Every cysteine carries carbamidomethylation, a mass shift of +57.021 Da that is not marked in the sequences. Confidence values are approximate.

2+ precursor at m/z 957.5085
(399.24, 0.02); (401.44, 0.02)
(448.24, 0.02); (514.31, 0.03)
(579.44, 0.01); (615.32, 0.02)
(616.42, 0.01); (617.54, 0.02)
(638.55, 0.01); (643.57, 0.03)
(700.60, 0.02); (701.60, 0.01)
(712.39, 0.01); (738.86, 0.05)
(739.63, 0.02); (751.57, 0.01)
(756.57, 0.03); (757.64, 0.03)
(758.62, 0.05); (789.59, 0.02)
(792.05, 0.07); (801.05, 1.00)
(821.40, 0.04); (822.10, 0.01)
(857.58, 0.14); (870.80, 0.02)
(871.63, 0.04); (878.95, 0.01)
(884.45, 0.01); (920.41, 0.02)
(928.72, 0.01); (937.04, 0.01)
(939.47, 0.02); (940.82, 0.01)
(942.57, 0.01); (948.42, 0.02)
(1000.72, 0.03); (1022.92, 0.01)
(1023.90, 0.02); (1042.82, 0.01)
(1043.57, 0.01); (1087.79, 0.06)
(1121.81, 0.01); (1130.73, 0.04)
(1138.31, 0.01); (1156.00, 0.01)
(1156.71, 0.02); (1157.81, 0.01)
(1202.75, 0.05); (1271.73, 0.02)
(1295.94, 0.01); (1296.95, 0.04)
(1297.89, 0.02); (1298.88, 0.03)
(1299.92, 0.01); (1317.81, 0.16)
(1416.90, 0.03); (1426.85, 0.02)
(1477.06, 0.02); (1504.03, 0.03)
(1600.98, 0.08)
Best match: ISIPSVDDSELDELIIR (confidence 99%)
Monoisotopic mass: 1912.9993 Da
Error: +1.6 ppm
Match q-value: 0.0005
Precursor neutral mass: 1913.002 Da
Matched peaks: 801.05 [y14^2+], 1317.81 [y11], 857.58 [y15^2+], 1600.98 [y14], 792.05 [y14-18^2+], 1087.79 [y9], 1202.75 [y10], 758.62 [y6], 871.63 [y7], 1416.90 [y12], 643.57 [y5], 1000.72 [y8], 1504.03 [y13], 1271.73 [b12], 401.44 [y3], 1156.71 [b11], 1157.81 [b11 M+1]

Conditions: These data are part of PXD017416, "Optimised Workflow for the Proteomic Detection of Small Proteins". The sample is from Bacillus subtilis subsp. subtilis str. 168. Sample conditions: strain: 168 trp+; material: cells; extract: trypsin digest; method: LTQ Orbitrap Elite, CID. Protease: trypsin. Peptides were fragmented with CID. MS2 resolution: low (0.5 m/z tolerance).